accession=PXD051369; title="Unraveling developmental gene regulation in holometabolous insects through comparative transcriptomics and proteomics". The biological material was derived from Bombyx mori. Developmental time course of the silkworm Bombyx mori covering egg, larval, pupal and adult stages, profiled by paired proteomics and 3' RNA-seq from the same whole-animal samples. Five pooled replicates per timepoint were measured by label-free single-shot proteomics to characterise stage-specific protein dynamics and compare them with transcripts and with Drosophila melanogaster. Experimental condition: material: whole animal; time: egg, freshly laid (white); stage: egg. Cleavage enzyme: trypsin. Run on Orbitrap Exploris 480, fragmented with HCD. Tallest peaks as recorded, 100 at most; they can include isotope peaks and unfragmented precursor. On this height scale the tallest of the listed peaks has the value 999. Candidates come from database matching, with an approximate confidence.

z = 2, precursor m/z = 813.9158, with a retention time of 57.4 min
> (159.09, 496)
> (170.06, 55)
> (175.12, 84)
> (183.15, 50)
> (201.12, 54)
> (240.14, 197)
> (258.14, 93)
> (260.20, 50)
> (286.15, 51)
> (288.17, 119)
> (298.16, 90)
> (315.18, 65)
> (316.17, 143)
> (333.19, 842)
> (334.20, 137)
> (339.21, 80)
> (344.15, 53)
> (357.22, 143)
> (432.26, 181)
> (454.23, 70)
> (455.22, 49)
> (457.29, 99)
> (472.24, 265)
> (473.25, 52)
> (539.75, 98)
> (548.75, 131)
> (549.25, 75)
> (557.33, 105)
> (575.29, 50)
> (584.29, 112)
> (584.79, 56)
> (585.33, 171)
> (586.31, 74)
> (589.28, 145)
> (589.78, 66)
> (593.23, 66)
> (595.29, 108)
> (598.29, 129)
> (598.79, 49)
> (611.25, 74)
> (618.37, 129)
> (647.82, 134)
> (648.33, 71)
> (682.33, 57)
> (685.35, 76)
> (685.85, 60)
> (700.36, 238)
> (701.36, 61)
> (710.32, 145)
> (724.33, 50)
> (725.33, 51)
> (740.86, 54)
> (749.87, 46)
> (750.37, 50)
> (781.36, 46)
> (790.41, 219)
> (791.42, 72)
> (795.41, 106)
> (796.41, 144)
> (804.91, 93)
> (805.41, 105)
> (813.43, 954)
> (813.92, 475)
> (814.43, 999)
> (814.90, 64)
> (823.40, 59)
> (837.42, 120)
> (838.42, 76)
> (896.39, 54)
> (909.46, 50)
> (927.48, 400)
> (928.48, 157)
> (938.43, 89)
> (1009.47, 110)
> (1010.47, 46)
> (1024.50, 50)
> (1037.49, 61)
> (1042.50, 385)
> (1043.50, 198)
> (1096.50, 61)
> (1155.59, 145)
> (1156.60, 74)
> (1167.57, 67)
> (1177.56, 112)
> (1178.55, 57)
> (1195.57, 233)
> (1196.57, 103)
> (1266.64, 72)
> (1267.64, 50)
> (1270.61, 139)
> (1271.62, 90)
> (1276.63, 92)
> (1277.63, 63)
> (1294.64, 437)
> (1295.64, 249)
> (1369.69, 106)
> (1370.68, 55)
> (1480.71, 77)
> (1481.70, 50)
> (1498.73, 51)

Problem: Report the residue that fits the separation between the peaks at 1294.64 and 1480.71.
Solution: They sit 186.07 apart, and that matches tryptophan (W) (residue mass 186.08).

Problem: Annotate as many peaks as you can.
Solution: 333.19 [y2+] | 432.26 [y3+] | 618.37 [y5+] | 790.41 [y7+] | 927.48 [y8+] | 1042.50 [y9+] | 1155.59 [y10+] | 1270.61 [y11+] | 1369.69 [y12+] | 685.35 [y12++] | 1498.73 [y13+] | 749.87 [y13++] | 258.14 [b2+] | 357.22 [b3+] | 472.24 [b4+] | 585.33 [b5+] | 700.36 [b6+] | 837.42 [b7+] | 1009.47 [b9+] | 1096.50 [b10+] | 548.75 [b10++] | 1195.57 [b11+] | 598.29 [b11++] | 1294.64 [b12+] | 647.82 [b12++] | 1480.71 [b13+] | 740.86 [b13++] | 315.18 [y2-H2O+] | 316.17 [y2-NH3+] | 909.46 [y8-H2O+] | 240.14 [b2-H2O+] | 339.21 [b3-H2O+] | 454.23 [b4-H2O+] | 455.22 [b4-NH3+] | 539.75 [b10-H2O++] | 1177.56 [b11-H2O+] | 589.28 [b11-H2O++] | 1276.63 [b12-H2O+] | 557.33 [a5+] | 1167.57 [a11+] | 1266.64 [a12+] | 804.91 [parent-H2O++] | 805.41 [parent-NH3++] | 813.92 [parent++] | 344.15 [EVD internal] | 159.09 [W immonium] | 334.20 [y2+ iso1] | 473.25 [b4+ iso1] | 549.25 [b10++ iso1] | 589.78 [b11-H2O++ iso1] | 598.79 [b11++ iso1] | 648.33 [b12++ iso1] | 685.85 [y12++ iso1] | 701.36 [b6+ iso1] | 750.37 [y13++ iso1] | 791.42 [y7+ iso1] | 838.42 [b7+ iso1] | 928.48 [y8+ iso1] | 1010.47 [b9+ iso1] | 1043.50 [y9+ iso1] | 1156.60 [y10+ iso1] | 1178.55 [b11-H2O+ iso1] | 1196.57 [b11+ iso1] | 1267.64 [a12+ iso1] | 1271.62 [y11+ iso1] | 1277.63 [b12-H2O+ iso1] | 1295.64 [b12+ iso1] | 1481.70 [b13+ iso1]

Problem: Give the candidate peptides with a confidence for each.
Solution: KEVDIN[+0.9840]HGDSVVWK
How sure: high

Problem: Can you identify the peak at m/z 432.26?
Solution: The identity of the m/z 432.26 peak is y3+: the last 3 residues (VWK), charge 1+.

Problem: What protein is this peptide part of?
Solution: Egg-specific protein (693022, Q17219), residues 119 to 132.